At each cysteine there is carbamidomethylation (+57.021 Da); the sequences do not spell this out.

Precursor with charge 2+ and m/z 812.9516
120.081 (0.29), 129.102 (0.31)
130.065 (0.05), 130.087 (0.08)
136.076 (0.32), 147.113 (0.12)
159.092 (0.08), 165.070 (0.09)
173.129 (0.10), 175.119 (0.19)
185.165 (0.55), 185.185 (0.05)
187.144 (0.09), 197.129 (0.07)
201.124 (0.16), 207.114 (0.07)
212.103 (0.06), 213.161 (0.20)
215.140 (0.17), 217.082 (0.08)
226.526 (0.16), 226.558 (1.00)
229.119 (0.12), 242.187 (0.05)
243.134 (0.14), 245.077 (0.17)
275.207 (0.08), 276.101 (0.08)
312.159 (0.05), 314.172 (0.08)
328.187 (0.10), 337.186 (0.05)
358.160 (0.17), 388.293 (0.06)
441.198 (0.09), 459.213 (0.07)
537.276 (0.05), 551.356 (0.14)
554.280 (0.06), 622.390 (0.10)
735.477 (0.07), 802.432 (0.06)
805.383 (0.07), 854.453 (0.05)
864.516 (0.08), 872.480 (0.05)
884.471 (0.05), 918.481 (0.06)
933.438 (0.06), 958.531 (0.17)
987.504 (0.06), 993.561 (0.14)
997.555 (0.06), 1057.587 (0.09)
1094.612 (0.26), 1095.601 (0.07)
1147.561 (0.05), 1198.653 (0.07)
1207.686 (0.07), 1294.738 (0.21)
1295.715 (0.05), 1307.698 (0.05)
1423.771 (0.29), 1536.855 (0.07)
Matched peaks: y1 147.113, y11 1198.653, b2 243.134, b3 314.172, y1-18 129.102, y1-17 130.087, y2-18 242.187, a2 215.140, immonium F 120.081
Possible identities:
1) IEALNSLSSFVFGLK | 0.90
Error: +0.9 ppm; Bonds covered: 4 of 14; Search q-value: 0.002; Observed mass: 1623.889 Da

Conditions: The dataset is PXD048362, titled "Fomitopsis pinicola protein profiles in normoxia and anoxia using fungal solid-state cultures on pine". Biological source: Fomitopsis pinicola. The protein sample was treated with trypsin for digestion. Measured on Orbitrap Exploris 480.